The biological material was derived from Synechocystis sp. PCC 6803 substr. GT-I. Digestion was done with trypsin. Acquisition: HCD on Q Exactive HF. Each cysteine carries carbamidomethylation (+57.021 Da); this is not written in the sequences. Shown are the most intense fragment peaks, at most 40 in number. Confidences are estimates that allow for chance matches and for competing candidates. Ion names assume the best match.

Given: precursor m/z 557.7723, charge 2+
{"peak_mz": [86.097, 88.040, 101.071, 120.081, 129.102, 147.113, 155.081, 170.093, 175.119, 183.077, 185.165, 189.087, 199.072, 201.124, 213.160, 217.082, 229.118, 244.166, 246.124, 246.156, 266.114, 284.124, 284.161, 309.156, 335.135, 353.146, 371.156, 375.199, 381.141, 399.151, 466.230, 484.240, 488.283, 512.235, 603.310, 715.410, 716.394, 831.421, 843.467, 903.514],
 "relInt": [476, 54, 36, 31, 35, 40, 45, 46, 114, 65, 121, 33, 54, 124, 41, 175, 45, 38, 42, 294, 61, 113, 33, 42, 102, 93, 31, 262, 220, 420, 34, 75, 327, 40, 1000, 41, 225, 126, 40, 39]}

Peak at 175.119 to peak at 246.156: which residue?
Observed difference: 71.037. Matching residue: alanine (A). Residue mass: 71.037.

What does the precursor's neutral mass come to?
1113.530 Da [(m/z − 1.00728) × 2].

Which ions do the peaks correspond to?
{"imm. L/I": 86.097, "imm. D": 88.040, "imm. Q": 101.071, "a2": 155.081, "y1": 175.119, "b2": 183.077, "internal TD-CO": 189.087, "internal TD-H2O": 199.072, "internal DI-CO": 201.124, "internal TD": 217.082, "internal DI": 229.118, "y2": 246.156, "b3-H2O": 266.114, "b3": 284.124, "a4": 371.156, "y3": 375.199, "b4-H2O": 381.141, "b4": 399.151, "a5": 484.240, "y4": 488.283, "b5": 512.235, "y5": 603.310, "y6": 716.394, "y7": 831.421}

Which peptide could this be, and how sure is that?
[-17.0265]-QATDIDIEAR
ID confidence: confident
Runners-up: none found

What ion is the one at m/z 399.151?
m/z 399.151 is b4: the first 4 residues (QATD), charge 1+.

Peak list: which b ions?
b2, b3, b4 and b5.

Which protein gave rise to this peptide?
Probable ATP-dependent Clp protease proteolytic subunit 3 (clpP3, P74467), residues 136 to 145.